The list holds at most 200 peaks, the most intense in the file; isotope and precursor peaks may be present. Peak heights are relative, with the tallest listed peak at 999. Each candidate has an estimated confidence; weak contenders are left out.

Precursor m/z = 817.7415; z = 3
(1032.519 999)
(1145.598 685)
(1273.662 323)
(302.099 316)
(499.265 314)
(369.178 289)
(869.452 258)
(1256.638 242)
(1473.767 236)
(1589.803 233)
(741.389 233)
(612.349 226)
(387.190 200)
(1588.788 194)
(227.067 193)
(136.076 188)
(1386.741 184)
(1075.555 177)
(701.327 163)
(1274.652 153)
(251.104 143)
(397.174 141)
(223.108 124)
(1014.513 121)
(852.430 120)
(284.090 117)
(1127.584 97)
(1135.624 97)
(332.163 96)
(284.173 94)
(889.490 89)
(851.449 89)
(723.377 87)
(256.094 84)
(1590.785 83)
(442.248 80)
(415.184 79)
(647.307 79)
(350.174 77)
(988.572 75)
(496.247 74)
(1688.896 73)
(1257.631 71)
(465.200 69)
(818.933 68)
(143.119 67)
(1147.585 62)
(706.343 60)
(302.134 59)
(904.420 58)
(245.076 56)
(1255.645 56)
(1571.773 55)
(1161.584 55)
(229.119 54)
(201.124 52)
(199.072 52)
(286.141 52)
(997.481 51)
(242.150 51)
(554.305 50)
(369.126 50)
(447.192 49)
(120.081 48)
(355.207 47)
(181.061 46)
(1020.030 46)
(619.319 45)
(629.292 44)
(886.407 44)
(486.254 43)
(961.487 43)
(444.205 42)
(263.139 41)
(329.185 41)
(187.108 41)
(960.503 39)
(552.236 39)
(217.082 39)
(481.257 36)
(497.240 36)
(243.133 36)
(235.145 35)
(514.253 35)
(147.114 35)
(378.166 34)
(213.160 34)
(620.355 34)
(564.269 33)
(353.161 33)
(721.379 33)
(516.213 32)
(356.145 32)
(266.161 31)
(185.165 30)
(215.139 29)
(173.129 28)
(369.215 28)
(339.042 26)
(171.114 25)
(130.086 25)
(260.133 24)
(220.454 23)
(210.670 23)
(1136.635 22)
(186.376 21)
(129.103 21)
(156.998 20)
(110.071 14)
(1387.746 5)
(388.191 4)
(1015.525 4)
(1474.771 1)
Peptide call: EDGLVSYVDSLQLYQEIGSAHK
Confidence in the match: high
Mods: none; Precursor mass error: +2.5 ppm; Share of listed intensity explained: 75%; Protein match: Alpha/beta fold hydrolase (GO814_02980, U5NYY0); Order not fixed by the main ion series: S6-V8
Peak labels:
ion	m/z
y1 +K	147.114
y2 +H	284.173
y3 +A	355.207
y4 +S	442.248
y5 +G	499.265
y6 +I	612.349
y7 +E	741.389
y8 +Q	869.452
y9 +Y	1032.519
y10 +L	1145.598
y11 +Q	1273.662
y12 +L	1386.741
y13 +S	1473.767
y14 +D	1588.788
y19++	1075.555
y21++ +DG	1161.584
b2 +ED	245.076
b3 +G	302.099
b4 +L	415.184
b5 +V	514.253
y1-H2O	129.103
y1-NH3	130.086
y2-H2O	266.161
y5-H2O	481.257
y7-H2O	723.377
y8-H2O	851.449
y8-NH3	852.430
y9-H2O	1014.513
y10-H2O	1127.584
y11-H2O	1255.645
y11-NH3	1256.638
y14-NH3	1571.773
b2-H2O	227.067
b3-H2O	284.090
b4-H2O	397.174
b5-H2O	496.247
a2	217.082
a4	387.190
internal GL-CO	143.119
internal GL	171.114
internal SL-CO	173.129
internal LV-CO	185.165
internal VS	187.108
internal SL	201.124
internal LV	213.160
internal EI-CO	215.139
internal SY-CO	223.108
internal YV-CO	235.145
internal LQ	242.150
internal EI	243.133
internal SY	251.104
internal YV	263.139
internal DGL	286.141
internal VDS	302.134
internal SLQ	329.185
internal VSY-H2O	332.163
internal VSY	350.174
internal YVD	378.166
internal SYVD	465.200
imm(H)	110.071
imm(Y)	136.076
a4 isotope	388.191
y9-H2O isotope	1015.525
y11-NH3 isotope	1257.631
y12 isotope	1387.746
y13 isotope	1474.771
y14 isotope	1589.803

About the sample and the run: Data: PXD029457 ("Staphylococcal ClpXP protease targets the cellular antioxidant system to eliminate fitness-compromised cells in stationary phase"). The sample material stems from Staphylococcus aureus. Proteins were subjected to digestion with trypsin. MS used: Orbitrap Fusion Lumos.